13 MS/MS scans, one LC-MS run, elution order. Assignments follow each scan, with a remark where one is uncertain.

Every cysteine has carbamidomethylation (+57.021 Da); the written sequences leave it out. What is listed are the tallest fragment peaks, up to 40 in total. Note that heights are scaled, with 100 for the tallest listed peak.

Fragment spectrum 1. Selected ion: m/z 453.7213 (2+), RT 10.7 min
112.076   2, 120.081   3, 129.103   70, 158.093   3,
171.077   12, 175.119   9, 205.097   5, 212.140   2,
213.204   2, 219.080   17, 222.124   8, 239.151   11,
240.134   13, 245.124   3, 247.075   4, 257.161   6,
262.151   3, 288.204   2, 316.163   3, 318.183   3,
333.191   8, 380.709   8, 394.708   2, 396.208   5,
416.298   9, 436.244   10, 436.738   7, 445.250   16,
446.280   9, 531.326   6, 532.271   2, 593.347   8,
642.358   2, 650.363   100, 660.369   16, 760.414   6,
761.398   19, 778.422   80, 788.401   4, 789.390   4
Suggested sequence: DMEDLRK [0.90]
PTMs: none; Chemical formula: C36H63N11O14S; Calculated mass: 905.4277 Da; Share of listed intensity explained: 27%; Protein match: Apolipoprotein A-Ib (apoa1b, A0A0R4IKF0); Organism: Danio rerio; Neutral mass: 905.428 Da
Marked peaks:
129.103 → y1-H2O+
219.080 → a2+
247.075 → b2+
257.161 → y4-H2O++
396.208 → y6++
416.298 → y3+
531.326 → y4+
642.358 → y5-H2O+
660.369 → y5+

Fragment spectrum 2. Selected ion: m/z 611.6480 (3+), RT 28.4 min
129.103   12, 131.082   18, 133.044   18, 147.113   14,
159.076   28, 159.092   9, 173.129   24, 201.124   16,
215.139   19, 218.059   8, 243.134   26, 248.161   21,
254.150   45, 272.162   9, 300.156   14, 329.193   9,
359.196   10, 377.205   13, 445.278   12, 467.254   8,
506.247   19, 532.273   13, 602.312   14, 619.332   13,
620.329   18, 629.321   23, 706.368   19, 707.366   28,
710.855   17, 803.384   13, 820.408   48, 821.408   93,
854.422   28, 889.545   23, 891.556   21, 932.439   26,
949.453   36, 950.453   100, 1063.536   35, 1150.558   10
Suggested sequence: ADLIYPGHGPVVHDAGSK [0.60]
Neutral mass: 1831.922 Da
Marked peaks:
129.103 → y1-H2O+
147.113 → y1+
159.076 → a2+
272.162 → a3+
300.156 → b3+
629.321 → y13++
710.855 → y14++

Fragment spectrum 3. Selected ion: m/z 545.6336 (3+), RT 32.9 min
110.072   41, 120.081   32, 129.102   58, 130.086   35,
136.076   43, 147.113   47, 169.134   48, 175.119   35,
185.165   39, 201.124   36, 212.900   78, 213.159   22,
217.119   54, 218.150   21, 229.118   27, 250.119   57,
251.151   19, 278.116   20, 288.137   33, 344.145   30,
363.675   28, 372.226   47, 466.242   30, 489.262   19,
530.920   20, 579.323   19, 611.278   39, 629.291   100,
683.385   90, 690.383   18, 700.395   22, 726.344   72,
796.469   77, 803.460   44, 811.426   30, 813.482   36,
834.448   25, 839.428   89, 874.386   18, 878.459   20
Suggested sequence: ELRDDPIINTHLAK [0.90]
PTMs: none; Chemical formula: C71H119N21O23; Calculated mass: 1633.8788 Da; Share of listed intensity explained: 48%; Protein match: 26S proteasome non-ATPase regulatory subunit 11B (psmd11b, F1QGH9); Organism: Danio rerio; Neutral mass: 1633.879 Da
Marked peaks:
110.072 → imm H
129.102 → y1-H2O+
130.086 → y1-NH3+
147.113 → y1+
201.124 → y2-NH3+
218.150 → y2+
251.151 → internal HL
363.675 → b6++
466.242 → internal INTH
611.278 → b5-H2O+
629.291 → b5+
683.385 → y6+
726.344 → b6+
796.469 → y7+
839.428 → b7+

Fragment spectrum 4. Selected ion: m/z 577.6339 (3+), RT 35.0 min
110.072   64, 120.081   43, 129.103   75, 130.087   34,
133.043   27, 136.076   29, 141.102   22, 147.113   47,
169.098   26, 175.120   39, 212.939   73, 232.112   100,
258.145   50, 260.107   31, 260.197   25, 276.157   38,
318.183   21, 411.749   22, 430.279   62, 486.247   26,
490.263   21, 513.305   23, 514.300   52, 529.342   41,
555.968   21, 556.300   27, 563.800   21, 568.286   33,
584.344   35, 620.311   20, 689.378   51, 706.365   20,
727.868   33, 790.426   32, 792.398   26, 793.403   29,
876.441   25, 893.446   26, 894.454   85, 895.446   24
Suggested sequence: KGDVLANQDTCVAALR [0.90]
PTMs: only the fixed ones; Chemical formula: C71H123N23O25S; Calculated mass: 1729.8781 Da; Share of listed intensity explained: 22%; Protein match: Proline-, glutamic acid- and leucine-rich protein 1 (pelp1, A0AA52KV99); Organism: Danio rerio; Neutral mass: 1729.880 Da
Marked peaks:
133.043 → imm C(cam)
169.098 → b2-NH3+
175.120 → y1+
430.279 → y4+
513.305 → b5+
529.342 → y5+
584.344 → b6+
689.378 → y6+
790.426 → y7+

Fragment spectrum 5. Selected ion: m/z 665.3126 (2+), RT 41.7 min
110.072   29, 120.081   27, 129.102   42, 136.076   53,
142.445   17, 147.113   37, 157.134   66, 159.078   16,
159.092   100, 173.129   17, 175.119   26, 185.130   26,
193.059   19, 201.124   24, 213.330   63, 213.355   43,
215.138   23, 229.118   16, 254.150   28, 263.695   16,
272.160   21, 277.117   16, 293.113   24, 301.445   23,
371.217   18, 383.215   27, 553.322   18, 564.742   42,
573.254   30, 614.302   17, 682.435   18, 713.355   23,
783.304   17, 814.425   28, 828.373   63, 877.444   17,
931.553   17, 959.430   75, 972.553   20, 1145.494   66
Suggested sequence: AIWMDCGIHAR [0.99]
PTMs: only the fixed ones; Chemical formula: C57H88N18O15S2; Calculated mass: 1328.6118 Da; Share of listed intensity explained: 47%; Protein match: Carboxypeptidase O (cpo, B8JLQ9); Organism: Danio rerio; Neutral mass: 1328.611 Da
Marked peaks:
110.072 → imm H
157.134 → a2+
159.092 → imm W
175.119 → y1+
185.130 → b2+
383.215 → y3+
553.322 → y5+
564.742 → y9-NH3++
573.254 → y9++
713.355 → y6+
828.373 → y7+
959.430 → y8+
1145.494 → y9+

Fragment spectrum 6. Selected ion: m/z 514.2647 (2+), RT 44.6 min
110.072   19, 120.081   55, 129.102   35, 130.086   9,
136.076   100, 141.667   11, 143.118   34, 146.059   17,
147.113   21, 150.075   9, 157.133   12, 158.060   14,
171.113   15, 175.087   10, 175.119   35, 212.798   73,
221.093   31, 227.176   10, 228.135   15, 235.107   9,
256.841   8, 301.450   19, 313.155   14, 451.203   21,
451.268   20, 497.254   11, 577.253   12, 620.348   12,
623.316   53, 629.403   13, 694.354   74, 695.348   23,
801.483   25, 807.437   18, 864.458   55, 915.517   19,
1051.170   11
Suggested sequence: YGLAGDLYR [0.99]
PTMs: none; Chemical formula: C47H70N12O14; Calculated mass: 1026.5134 Da; Share of listed intensity explained: 46%; Protein match: Attractin (atrn, A0AB13A8Y1); Organism: Danio rerio; Neutral mass: 1026.515 Da
Marked peaks:
136.076 → imm Y
143.118 → internal GL-CO
171.113 → internal GL
175.119 → y1+
221.093 → b2+
451.268 → y3+
623.316 → y5+
694.354 → y6+
807.437 → y7+
864.458 → y8+

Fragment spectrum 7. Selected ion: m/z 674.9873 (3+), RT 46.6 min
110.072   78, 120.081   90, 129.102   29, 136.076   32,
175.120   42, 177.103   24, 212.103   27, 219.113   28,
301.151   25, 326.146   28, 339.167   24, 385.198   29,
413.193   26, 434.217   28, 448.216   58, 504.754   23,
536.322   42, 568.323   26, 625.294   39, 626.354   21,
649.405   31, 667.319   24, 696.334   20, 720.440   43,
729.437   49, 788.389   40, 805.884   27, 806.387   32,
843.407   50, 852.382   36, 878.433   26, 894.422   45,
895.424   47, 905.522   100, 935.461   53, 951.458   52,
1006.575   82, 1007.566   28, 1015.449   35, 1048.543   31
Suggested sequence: GAFHPFTHIYTQSDVM(+15.99)R [0.90]
PTMs: oxidation on M16; Chemical formula: C91H131N25O26S; Calculated mass: 2021.9418 Da; Share of listed intensity explained: 41%; Protein match: Beta-hexosaminidase (hexa, A0A8M9PGT9); Organism: Danio rerio; Neutral mass: 2021.940 Da
Marked peaks:
110.072 → imm H
120.081 → imm F
136.076 → imm Y
175.120 → y1+
385.198 → a4+
413.193 → b4+
448.216 → b8++
504.754 → b9++
788.389 → y7-CH4SO+
805.884 → y13++
806.387 → y13++ 13C
852.382 → y7+
895.424 → b8+
951.458 → y8-CH4SO+
1015.449 → y8+
Another precursor seems to contribute: GGTQTGQALTFIR/2 at m/z 675.36, with y4+ 536.322, y5+ 649.405, y6+ 720.440, y8+ 905.522

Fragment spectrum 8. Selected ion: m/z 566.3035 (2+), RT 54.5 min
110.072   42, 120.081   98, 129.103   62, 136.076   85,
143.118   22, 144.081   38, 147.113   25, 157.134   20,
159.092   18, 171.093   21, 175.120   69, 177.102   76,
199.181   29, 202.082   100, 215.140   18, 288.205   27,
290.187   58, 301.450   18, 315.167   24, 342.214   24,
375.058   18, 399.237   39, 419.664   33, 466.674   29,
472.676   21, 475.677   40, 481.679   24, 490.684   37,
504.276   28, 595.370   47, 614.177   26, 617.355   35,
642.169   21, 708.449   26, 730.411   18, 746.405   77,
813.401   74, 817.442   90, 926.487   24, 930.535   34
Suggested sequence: SNLAEIISER [0.99]
PTMs: none; Chemical formula: C47H82N14O18; Calculated mass: 1130.5932 Da; Share of listed intensity explained: 28%; Protein match: Phosphatidylinositol glycan anchor biosynthesis class U protein precursor (pigu, D5MQ15); Organism: Danio rerio; Neutral mass: 1130.592 Da
Marked peaks:
175.120 → y1+
202.082 → b2+
315.167 → b3+
504.276 → y4+
617.355 → y5+
746.405 → y6+
817.442 → y7+
930.535 → y8+

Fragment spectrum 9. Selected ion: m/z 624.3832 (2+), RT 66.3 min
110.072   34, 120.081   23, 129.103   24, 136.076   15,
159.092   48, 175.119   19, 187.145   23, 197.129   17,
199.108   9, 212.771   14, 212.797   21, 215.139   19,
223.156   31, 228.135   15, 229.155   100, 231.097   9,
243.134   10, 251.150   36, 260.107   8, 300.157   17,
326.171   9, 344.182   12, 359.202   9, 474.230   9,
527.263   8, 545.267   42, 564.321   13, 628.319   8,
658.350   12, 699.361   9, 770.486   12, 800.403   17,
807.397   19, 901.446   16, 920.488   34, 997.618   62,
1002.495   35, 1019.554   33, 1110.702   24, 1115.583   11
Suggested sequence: HLGGILAIANIR [0.90]
PTMs: none; Chemical formula: C56H98N18O14; Calculated mass: 1246.7510 Da; Share of listed intensity explained: 26%; Protein match: Prolyl endopeptidase isoform X1 (LOC101886774, A0AC58I1G7); Organism: Danio rerio; Neutral mass: 1246.752 Da
Marked peaks:
110.072 → imm H
175.119 → y1+
223.156 → a2+
228.135 → internal LGG
251.150 → b2+
770.486 → y7+
997.618 → y10+
1110.702 → y11+
Another precursor seems to contribute: ITEIIDAITTTATSHQR/3 at m/z 624.33, with b2+ 215.139, b3+ 344.182, y5+ 628.319, y7+ 800.403, y8+ 901.446, y9+ 1002.495, y10+ 1115.583

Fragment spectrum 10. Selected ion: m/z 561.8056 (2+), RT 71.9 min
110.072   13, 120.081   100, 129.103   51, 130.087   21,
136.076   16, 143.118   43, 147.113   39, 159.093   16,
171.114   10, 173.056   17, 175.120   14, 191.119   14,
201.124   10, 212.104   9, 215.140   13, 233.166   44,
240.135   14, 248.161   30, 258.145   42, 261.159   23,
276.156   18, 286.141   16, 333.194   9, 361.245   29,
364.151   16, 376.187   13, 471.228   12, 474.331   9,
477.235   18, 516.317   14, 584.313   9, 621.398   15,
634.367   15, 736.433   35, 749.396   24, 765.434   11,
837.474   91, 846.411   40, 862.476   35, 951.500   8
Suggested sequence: DGLTDFLLTK [0.99]
PTMs: none; Chemical formula: C51H83N11O17; Calculated mass: 1121.5968 Da; Share of listed intensity explained: 69%; Protein match: RNA helicase (ythdc2, A0A8M9Q954); Organism: Danio rerio; Neutral mass: 1121.597 Da
Marked peaks:
120.081 → imm F
129.103 → y1-H2O+
130.087 → y1-NH3+
143.118 → internal GL-CO
147.113 → y1+
171.114 → internal GL
173.056 → b2+
215.140 → internal LT
233.166 → internal FL-CO
248.161 → y2+
258.145 → a3+
261.159 → internal FL
286.141 → b3+
361.245 → y3+
364.151 → internal TDF
376.187 → internal DFL
474.331 → y4+
477.235 → internal LTDF
621.398 → y5+
736.433 → y6+
837.474 → y7+

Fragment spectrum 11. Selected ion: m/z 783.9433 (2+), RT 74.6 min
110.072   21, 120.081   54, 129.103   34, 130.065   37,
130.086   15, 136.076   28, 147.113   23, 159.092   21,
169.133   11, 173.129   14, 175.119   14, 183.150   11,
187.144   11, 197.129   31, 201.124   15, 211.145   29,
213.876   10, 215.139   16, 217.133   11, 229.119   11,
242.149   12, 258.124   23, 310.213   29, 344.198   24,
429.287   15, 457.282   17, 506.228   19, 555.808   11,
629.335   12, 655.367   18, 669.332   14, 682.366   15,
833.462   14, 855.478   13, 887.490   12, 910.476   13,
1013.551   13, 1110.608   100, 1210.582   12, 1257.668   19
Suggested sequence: LPVFPSASLPVFHR [0.99]
PTMs: none; Chemical formula: C76H115N19O17; Calculated mass: 1565.8718 Da; Share of listed intensity explained: 57%; Protein match: Choline transporter-like protein (slc44a1a, F1Q9M4); Organism: Danio rerio; Neutral mass: 1565.872 Da
Marked peaks:
110.072 → imm H
120.081 → imm F
169.133 → internal PV-CO
173.129 → internal SL-CO
175.119 → y1+
183.150 → a2+
197.129 → internal PV
201.124 → internal SL
211.145 → b2+
310.213 → b3+
344.198 → internal PVF
429.287 → a4+
457.282 → b4+
555.808 → y10++
629.335 → y11++
655.367 → y5+
855.478 → y7+
1013.551 → y9+
1110.608 → y10+
1257.668 → y11+

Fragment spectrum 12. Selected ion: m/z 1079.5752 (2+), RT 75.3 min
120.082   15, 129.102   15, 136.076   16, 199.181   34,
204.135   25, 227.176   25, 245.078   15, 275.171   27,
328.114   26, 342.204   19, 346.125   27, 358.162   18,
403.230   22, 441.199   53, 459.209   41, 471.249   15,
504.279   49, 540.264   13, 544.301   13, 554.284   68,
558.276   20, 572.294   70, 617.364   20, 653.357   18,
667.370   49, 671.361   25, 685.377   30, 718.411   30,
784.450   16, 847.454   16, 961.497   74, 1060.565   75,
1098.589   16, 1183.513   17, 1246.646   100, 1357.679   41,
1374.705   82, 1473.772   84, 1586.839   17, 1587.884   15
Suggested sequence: IIDETIVQWVNETLTQAGK [0.99]
PTMs: none; Chemical formula: C96H156N24O32; Calculated mass: 2157.1317 Da; Share of listed intensity explained: 85%; Protein match: Plastin-2 (lcp1, Q6P698); Organism: Danio rerio; Neutral mass: 2157.136 Da
Marked peaks:
129.102 → y1-H2O+
199.181 → a2+
204.135 → y2+
227.176 → b2+
245.078 → internal DE
275.171 → y3+
328.114 → internal DET-H2O
342.204 → b3+
346.125 → internal DET
358.162 → internal IDE
403.230 → y4+
459.209 → internal IDET
471.249 → b4+
504.279 → y5+
544.301 → a5+
554.284 → b5-H2O+
572.294 → b5+
617.364 → y6+
667.370 → b6-H2O+
685.377 → b6+
718.411 → y7+
784.450 → b7+
847.454 → y8+
961.497 → y9+
1060.565 → y10+
1098.589 → b9+
1246.646 → y11+
1357.679 → y12-NH3+
1374.705 → y12+
1473.772 → y13+

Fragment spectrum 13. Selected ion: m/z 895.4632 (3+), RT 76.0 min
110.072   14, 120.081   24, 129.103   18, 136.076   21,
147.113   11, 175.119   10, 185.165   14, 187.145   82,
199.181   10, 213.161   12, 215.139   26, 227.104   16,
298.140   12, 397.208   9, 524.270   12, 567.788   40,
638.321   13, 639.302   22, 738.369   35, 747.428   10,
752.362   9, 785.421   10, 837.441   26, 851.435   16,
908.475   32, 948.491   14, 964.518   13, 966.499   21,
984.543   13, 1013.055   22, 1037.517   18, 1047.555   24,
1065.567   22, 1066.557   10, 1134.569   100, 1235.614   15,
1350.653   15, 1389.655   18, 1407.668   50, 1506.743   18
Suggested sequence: TIGGVLDFYVLVGDTPEAVVDEFTK [0.99]
PTMs: none; Chemical formula: C124H190N26O40; Calculated mass: 2683.3633 Da; Share of listed intensity explained: 86%; Protein match: Sucrase-isomaltase, intestinal (si, A0AC58HWA7); Organism: Danio rerio; Neutral mass: 2683.368 Da
Marked peaks:
120.081 → imm F
129.103 → y1-H2O+
136.076 → imm Y
147.113 → y1+
185.165 → internal VL-CO
187.145 → a2+
213.161 → internal VL
215.139 → b2+
227.104 → internal PE
298.140 → internal PEA
397.208 → internal PEAV
524.270 → y4+
567.788 → y10++
639.302 → y5+
738.369 → y6+
785.421 → b8-H2O+
837.441 → y7+
851.435 → y16-NH3++
908.475 → y8+
948.491 → b9-H2O+
966.499 → b9+
1037.517 → y9+
1047.555 → b10-H2O+
1065.567 → b10+
1134.569 → y10+
1235.614 → y11+
1350.653 → y12+
1389.655 → y13-H2O+
1407.668 → y13+
1506.743 → y14+

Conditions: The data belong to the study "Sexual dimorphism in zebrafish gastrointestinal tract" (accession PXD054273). Source organism: Danio rerio. Recorded for this sample: material: gastrointestinal tract. Digestion protease: trypsin. Acquisition: HCD on Q Exactive HF.